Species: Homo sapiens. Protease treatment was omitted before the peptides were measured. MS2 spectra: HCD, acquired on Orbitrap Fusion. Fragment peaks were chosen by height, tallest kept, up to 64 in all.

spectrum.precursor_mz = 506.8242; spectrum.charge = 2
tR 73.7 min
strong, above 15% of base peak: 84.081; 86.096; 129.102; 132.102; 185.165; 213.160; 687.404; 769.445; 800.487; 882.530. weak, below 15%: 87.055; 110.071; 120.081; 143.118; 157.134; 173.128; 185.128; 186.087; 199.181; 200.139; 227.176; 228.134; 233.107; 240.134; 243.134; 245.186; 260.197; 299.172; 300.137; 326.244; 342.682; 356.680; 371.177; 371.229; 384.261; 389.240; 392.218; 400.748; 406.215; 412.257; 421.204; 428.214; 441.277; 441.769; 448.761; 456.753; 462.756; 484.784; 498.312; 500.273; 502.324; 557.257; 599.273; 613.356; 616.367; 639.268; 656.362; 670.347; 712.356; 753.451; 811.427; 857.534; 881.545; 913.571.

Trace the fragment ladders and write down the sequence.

Charge 2+ and m/z 506.8242 put the neutral mass of the precursor at 1011.634 Da.

y ladder as read from the C-terminus, with water plus a proton (19.018) as the base:
y1 132.102: +113.084 = L/I
y2 260.197: +128.095 = K
y3 389.240: +129.043 = E
y4 502.324: +113.084 = L/I
y5 616.367: +114.043 = N
y6 687.404: +71.037 = A
y7 800.487: +113.083 = L/I
y8 913.571: +113.084 = L/I
Gap from the last y ion to MH+: 99.07 = V

From a start of one proton (1.007), the b ions read from the N-terminal end:
b2 213.160: +212.153 = a mass that would fit L/I + V
b3 326.244: +113.084 = L/I
b 753.451: +427.207 = a gap that this step does not resolve
b 881.545: +128.094 = K
Difference between MH+ less water and the last b ion: 113.09 = L/I

VLIANLEKL matches; calculated mass 1011.633 Da. Telling L from I takes more than these masses.

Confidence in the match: 99%
Annotated peaks: 84.081 (imm. K-NH3), 86.096 (imm. L/I), 87.055 (imm. N), 132.102 (y1), 157.134 (int. IA-CO), 185.128 (int. IA), 185.165 (a2), 186.087 (int. AN), 199.181 (int. LI-CO), 200.139 (int. NL-CO), 213.160 (b2), 227.176 (int. LI), 228.134 (int. NL), 243.134 (int. LE), 260.197 (y2), 299.172 (int. IAN), 326.244 (b3), 371.229 (y3-H2O), 389.240 (y3), 400.748 (y7 2+), 412.257 (int. LIAN), 428.214 (int. ANLE), 441.277 (b8 2+), 498.312 (precursor-NH3 2+), 502.324 (y4), 616.367 (y5), 687.404 (y6), 753.451 (b7), 800.487 (y7), 881.545 (b8), 913.571 (y8)